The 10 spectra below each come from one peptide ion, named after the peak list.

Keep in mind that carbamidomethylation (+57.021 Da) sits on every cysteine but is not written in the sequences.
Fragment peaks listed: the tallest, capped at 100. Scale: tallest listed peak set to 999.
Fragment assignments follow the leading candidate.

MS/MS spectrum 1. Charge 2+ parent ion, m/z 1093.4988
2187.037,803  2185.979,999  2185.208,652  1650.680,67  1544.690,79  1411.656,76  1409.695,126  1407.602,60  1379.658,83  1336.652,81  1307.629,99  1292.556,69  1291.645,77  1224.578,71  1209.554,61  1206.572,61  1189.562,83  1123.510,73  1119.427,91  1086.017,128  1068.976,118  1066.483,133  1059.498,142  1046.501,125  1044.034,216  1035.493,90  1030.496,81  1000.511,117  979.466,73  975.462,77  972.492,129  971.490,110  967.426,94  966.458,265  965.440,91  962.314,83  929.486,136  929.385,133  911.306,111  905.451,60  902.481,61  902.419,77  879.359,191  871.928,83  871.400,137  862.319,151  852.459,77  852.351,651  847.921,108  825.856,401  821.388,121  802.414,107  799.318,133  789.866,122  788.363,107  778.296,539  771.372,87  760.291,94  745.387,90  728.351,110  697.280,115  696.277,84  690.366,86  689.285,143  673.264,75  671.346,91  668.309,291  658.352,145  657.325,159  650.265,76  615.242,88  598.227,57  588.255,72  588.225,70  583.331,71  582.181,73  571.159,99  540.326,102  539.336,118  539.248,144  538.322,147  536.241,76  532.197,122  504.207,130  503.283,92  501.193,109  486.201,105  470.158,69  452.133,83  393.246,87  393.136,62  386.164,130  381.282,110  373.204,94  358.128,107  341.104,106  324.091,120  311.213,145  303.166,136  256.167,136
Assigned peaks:
341.104 → b3-NH3
470.158 → b4-NH3
536.241 → y4
615.242 → b5
650.265 → y5-NH3
760.291 → b6-H2O
778.296 → b6
852.351 → y7
862.319 → b7-NH3
879.359 → b7
965.440 → y8
1189.562 → y10-NH3
1206.572 → y10
1307.629 → y11
2185.979 → prec
Proposed peptide: DNQEQYTTIQIANMMEEK - 90%
Mods: none
Calculated mass: 2184.9667 Da
Bond coverage: 7 of 17

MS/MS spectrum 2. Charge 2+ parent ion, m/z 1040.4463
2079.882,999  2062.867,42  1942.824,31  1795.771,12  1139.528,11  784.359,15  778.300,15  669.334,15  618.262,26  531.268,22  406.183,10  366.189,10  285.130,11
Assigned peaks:
285.130 → b2
366.189 → b3-H2O
406.183 → y3
531.268 → b4
618.262 → y5
778.300 → y6
1139.528 → b9
1795.771 → y14
1942.824 → y15
2079.882 → prec
Proposed peptide: HFVFHDEQVYCPDCAR - 90%
Mods: only the fixed ones
Calculated mass: 2078.8727 Da
Bond coverage: 7 of 15

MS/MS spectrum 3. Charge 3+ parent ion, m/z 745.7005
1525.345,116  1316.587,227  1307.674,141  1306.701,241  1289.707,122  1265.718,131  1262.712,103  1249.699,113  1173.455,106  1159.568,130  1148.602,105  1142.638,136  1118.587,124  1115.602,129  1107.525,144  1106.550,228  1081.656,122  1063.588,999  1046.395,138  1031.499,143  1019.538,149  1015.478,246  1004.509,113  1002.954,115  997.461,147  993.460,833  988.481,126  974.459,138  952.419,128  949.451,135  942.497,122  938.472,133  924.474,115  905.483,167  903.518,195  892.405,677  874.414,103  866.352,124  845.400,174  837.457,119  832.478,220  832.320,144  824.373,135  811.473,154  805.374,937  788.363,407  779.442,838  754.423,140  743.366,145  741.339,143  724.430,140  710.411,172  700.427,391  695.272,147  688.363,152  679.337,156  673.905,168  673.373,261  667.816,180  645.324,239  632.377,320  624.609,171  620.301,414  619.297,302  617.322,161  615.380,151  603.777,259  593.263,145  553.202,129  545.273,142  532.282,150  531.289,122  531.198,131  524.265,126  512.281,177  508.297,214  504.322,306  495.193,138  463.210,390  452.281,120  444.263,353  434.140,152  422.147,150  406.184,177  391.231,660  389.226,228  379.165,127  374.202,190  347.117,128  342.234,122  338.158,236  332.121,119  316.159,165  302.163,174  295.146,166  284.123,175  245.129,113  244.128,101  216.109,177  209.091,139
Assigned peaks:
406.184 → y3
463.210 → y4
531.198 → b5
619.297 → y6
788.363 → y7-NH3
805.374 → y7
874.414 → y8-H2O
892.405 → y8
993.460 → y9
1106.550 → y10
Proposed peptide: DNVDSPFVVVGITSWGVGCAR - 90%
Mods: only the fixed ones
Calculated mass: 2234.0790 Da
Bond coverage: 8 of 20

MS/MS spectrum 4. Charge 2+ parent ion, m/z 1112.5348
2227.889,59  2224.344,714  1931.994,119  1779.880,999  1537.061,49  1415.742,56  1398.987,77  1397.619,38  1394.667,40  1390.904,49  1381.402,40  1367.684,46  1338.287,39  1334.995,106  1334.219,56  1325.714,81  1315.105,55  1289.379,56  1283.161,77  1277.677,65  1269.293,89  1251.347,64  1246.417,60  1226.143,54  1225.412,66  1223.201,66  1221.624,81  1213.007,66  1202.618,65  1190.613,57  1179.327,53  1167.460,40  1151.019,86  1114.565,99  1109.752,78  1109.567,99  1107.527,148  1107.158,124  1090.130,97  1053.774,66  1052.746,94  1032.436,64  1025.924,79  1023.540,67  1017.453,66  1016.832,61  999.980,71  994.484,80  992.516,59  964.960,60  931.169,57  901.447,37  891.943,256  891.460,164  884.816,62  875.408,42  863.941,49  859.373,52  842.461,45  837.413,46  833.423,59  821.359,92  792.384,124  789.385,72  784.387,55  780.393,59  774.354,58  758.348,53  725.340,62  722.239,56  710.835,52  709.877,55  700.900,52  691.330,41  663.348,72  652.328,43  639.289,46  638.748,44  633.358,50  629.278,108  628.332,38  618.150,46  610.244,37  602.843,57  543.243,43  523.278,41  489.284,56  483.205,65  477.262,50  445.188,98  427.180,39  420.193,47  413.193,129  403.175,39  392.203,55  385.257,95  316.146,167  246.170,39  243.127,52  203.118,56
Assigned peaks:
316.146 → b3
385.257 → y3
427.180 → b4-H2O
445.188 → b4
629.278 → b6
663.348 → y5
789.385 → y13-H2O^2+
792.384 → y6
992.516 → y8
1107.527 → y9
1202.618 → y10-H2O
1367.684 → y11
1779.880 → y15
Proposed peptide: SDLEPSLDFLDSLEYDIPR - 99%
Mods: none
Calculated mass: 2223.0583 Da
Bond coverage: 9 of 18

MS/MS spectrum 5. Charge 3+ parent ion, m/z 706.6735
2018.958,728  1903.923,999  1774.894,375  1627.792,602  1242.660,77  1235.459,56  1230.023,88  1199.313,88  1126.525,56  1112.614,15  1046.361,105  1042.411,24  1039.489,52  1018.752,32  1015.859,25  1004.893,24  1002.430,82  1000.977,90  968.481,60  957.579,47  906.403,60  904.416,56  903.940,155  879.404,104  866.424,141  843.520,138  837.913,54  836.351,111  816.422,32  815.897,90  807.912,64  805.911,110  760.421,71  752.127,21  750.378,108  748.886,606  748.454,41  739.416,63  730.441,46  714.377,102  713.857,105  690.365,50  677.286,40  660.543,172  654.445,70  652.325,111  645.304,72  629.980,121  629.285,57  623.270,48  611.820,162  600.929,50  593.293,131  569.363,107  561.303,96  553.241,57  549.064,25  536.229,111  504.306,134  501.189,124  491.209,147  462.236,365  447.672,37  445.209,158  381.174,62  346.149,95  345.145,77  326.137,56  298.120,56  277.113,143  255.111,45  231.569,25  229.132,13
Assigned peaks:
326.137 → b3-H2O
445.209 → y4-NH3
462.236 → y4
491.209 → b4
536.229 → int FMAW
561.303 → y5
611.820 → y11-NH3^2+
623.270 → b10^2+
748.886 → y13^2+
1000.977 → y17-H2O^2+
1627.792 → y14
1774.894 → y15
1903.923 → y16
2018.958 → y17
Proposed peptide: VDEFMAWQHTAIQVPMSK - 90%
Mods: none
Calculated mass: 2117.0074 Da
Bond coverage: 8 of 17

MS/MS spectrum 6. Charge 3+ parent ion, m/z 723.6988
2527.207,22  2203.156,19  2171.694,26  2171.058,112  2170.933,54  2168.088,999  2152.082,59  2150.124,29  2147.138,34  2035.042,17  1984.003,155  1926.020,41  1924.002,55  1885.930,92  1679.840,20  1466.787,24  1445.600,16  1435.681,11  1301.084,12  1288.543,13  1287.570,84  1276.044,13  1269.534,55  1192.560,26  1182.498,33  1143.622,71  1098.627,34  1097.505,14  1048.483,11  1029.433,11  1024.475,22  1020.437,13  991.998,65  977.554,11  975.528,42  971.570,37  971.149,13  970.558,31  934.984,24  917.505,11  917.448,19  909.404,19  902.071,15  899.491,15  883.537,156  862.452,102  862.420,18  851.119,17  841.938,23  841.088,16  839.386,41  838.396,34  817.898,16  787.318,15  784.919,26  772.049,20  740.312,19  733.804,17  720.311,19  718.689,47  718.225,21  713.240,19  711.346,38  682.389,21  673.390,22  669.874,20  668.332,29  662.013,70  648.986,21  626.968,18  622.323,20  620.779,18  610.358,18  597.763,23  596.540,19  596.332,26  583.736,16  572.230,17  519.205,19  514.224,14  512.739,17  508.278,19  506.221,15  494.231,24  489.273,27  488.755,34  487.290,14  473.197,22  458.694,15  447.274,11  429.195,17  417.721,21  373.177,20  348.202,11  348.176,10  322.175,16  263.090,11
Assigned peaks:
572.230 → b5
673.390 → y6
862.420 → b15^2+
883.537 → y8
934.984 → y17-NH3^2+
970.558 → y9
971.570 → y9 isotope
991.998 → y18^2+
1098.627 → y10
1182.498 → b10-NH3
1269.534 → b11-NH3
1885.930 → y17
Proposed peptide: WPGACKENQQSPINIVTAR - 90%
Mods: only the fixed ones
Calculated mass: 2168.0797 Da
Bond coverage: 8 of 18

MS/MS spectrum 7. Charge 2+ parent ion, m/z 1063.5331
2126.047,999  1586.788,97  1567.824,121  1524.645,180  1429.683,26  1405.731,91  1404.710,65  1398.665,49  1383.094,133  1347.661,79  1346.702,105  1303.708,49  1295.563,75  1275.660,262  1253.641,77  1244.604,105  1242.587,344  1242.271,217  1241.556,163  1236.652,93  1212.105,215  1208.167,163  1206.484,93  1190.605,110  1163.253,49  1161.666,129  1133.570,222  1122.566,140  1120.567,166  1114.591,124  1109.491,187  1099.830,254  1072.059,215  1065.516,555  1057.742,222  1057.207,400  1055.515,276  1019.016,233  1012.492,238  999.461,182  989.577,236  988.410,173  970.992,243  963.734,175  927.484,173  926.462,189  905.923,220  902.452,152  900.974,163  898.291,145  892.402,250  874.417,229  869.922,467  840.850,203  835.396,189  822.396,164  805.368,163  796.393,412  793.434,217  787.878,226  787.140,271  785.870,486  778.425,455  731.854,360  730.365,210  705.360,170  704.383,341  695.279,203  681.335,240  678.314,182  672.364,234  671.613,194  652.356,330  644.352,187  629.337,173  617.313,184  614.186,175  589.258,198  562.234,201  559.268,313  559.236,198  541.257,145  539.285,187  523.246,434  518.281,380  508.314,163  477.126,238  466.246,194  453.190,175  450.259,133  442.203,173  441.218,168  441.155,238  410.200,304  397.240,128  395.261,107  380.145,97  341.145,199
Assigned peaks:
341.145 → b4-H2O
518.281 → y4
541.257 → b6-H2O
559.268 → b6
652.356 → y12^2+
778.425 → y6
805.368 → b8-H2O
892.402 → b9-H2O
1303.708 → y12
1404.710 → y13
1567.824 → y14
Proposed peptide: GDSVTVYTSGGNPILFELEK - 90%
Mods: none
Calculated mass: 2125.0579 Da
Bond coverage: 5 of 19

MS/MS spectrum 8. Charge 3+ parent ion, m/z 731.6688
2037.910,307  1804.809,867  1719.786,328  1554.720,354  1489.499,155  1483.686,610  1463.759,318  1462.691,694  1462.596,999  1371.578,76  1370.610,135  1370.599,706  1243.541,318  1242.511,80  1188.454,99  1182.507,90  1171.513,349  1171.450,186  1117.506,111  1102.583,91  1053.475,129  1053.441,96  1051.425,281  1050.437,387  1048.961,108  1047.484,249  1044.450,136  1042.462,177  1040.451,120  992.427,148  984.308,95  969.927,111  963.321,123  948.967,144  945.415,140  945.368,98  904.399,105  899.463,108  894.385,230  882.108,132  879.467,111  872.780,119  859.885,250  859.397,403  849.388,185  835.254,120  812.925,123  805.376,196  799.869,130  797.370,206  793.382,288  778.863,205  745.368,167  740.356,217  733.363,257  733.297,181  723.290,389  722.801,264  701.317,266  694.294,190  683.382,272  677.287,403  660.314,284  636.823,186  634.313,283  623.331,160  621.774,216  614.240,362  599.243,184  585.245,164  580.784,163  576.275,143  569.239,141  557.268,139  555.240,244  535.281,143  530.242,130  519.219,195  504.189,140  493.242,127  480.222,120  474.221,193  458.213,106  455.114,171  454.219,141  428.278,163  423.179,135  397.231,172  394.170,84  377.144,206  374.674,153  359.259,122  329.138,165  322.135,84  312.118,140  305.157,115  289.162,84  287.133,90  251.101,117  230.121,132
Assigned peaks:
289.162 → y2
458.213 → b5-H2O
621.774 → y10^2+
660.314 → y5
677.287 → y11-NH3^2+
797.370 → y6
859.397 → y14^2+
894.385 → y7-NH3
1042.462 → y8
1171.513 → y9
1370.599 → y11
1483.686 → y12
1554.720 → y13
1804.809 → y15
Proposed peptide: VGTMSYALQAEMNHFHSNR - 99%
Mods: none
Calculated mass: 2191.9891 Da
Bond coverage: 11 of 18

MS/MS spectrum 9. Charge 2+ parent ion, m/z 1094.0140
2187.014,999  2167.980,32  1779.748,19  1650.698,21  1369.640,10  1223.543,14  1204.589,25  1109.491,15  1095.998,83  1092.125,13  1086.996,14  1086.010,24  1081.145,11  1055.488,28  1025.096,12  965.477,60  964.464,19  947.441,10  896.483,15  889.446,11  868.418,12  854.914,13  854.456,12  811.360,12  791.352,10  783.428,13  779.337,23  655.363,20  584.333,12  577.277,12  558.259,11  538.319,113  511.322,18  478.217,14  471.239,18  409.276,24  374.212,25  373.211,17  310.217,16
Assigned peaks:
471.239 → b4
584.333 → b5
655.363 → b6
779.337 → y7
783.428 → b7
854.456 → b8
1055.488 → y9
2187.014 → prec
Proposed peptide: VEEILAQADYLYESGETEK - 90%
Mods: none
Calculated mass: 2186.0267 Da
Bond coverage: 7 of 18

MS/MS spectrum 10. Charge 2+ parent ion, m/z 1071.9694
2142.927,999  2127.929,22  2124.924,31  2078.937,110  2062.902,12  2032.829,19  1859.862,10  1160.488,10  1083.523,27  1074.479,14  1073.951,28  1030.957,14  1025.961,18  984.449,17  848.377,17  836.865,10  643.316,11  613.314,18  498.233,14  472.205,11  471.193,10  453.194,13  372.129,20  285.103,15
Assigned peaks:
285.103 → b2
372.129 → b3
453.194 → b4-H2O
471.193 → b4
498.233 → y4
836.865 → y14^2+
984.449 → y7
1083.523 → y8
2142.927 → prec
Proposed peptide: M[+15.9949]HSVGICGSDVHYWEHGR - 90%
Mods: oxidation on M1
Calculated mass: 2141.9160 Da
Bond coverage: 6 of 17

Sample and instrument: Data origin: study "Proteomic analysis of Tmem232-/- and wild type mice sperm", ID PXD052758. The material is from Mus musculus. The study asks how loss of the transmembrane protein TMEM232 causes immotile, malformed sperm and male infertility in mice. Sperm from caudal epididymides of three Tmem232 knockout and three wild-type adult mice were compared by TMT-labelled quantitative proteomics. The proteins were cleaved with trypsin. Tandem mass spectra were obtained on timsTOF Pro. Peaks come from MaxQuant's processed lists, in which most multiply charged fragments are given as 1+.